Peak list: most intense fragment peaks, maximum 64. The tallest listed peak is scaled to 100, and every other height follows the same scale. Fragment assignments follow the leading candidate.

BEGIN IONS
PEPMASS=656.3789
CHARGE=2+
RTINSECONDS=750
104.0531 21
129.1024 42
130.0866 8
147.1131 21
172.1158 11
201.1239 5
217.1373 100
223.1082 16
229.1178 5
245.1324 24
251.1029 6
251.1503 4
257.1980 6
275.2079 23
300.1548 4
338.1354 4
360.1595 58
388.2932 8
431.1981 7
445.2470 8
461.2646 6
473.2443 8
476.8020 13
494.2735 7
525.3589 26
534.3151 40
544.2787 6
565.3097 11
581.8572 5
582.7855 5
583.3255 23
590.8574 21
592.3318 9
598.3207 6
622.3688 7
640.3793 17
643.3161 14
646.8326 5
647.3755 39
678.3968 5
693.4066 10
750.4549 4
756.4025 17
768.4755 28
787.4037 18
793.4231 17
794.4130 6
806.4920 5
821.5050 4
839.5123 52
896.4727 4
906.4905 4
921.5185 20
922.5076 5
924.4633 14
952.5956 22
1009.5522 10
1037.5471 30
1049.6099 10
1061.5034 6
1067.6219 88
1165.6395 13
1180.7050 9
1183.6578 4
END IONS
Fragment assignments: {"147.1131": "y1", "275.2079": "y2", "388.2932": "y3", "640.3793": "y5", "768.4755": "y6", "839.5123": "y7", "952.5956": "y8", "476.8020": "y8 2+", "1067.6219": "y9", "534.3151": "y9 2+", "1180.7050": "y10", "590.8574": "y10 2+", "245.1324": "b2", "360.1595": "b3", "473.2443": "b4", "544.2787": "b5", "787.4037": "b7", "924.4633": "b8", "1037.5471": "b9", "1165.6395": "b10", "583.3255": "b10 2+", "129.1024": "y1-H2O", "130.0866": "y1-NH3", "257.1980": "y2-H2O", "622.3688": "y5-H2O", "821.5050": "y7-H2O", "1049.6099": "y9-H2O", "581.8572": "y10-H2O 2+", "217.1373": "a2", "445.2470": "a4", "896.4727": "a8", "1009.5522": "a9", "647.3755": "precursor-H2O 2+", "201.1239": "internal-ID-CO", "229.1178": "internal-ID", "251.1503": "internal-HL", "300.1548": "internal-DLA", "494.2735": "internal-KDHL", "104.0531": "imm. M"}
Leading candidate: MIDLAKDHLKK, confident
Monoisotopic mass: 1310.7380 Da | Precursor mass error: +4.0 ppm | Explained intensity: 78% | Backbone bonds with an ion: 10 of 10 | Protein match: Cysteine-rich small domain-containing protein (MMP0231, Q6M0N9) | Residues: 1-11 | Taxon: Methanococcus maripaludis | Stretches of unproven order: none

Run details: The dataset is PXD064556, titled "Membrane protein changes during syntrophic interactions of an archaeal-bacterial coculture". The study covers Nitratidesulfovibrio vulgaris str. Hildenborough and Methanococcus maripaludis S2. Conditions of this sample: treatment: monoculture; material: whole cells; medium: CCMA medium, anaerobic, 37 °C; time: stationary phase. Digestion enzyme: trypsin. Instrument = Orbitrap Exploris 480; fragmentation = HCD.